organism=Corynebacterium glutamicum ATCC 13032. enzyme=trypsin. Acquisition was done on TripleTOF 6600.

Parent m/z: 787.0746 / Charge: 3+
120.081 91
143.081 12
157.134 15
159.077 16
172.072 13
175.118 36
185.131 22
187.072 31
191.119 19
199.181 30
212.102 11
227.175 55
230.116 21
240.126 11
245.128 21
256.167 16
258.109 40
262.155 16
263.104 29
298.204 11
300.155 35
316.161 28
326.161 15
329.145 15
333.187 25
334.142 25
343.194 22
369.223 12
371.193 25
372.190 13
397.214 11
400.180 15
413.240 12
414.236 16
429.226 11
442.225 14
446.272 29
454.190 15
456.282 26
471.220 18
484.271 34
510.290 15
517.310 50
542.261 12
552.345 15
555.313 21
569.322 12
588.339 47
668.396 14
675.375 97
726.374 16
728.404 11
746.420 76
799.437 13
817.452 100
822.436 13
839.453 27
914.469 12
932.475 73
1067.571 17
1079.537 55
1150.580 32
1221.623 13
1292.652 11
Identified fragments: y1 (175.118) | y2 (262.155) | y3 (333.187) | y4 (446.272) | y5 (517.310) | y6 (588.339) | y7 (675.375) | y8 (746.420) | y9 (817.452) | y10 (932.475) | y11 (1079.537) | y12 (1150.580) | y13 (1221.623) | y14 (1292.652) | b2 (227.175) | b4 (413.240) | b5 (484.271) | b7 (668.396) | b9 (839.453) | b11 (1067.571) | y2-NH3 (245.128) | y3-NH3 (316.161) | y8-H2O (728.404) | y9-H2O (799.437) | y10-H2O (914.469) | b9-NH3 (822.436) | a2 (199.181) | a5 (456.282) | int AA (143.081) | int AS (159.077) | int GN (172.072) | int AD (187.072) | int ALA (256.167) | int ADA (258.109) | int FD (263.104) | int LAD (300.155) | int DAAA (329.145) | int LADA (371.193) | int GNID (400.180) | F immonium (120.081)
First choice: LLADALAGNIDAAAFDAASAAIASR (99%)
Modifications: none
Theoretical neutral mass: 2358.2179 Da
Precursor mass error: -6.8 ppm
Matched intensity: 78%
Cleavages seen: 19 of 24
Source protein: 5-methyltetrahydropteroyltriglutamate--homocysteine methyltransferase (metE, Q8NRB3)
Residues whose order the peaks leave open: A3-D4, L6-A7, G8-N9, I10-D11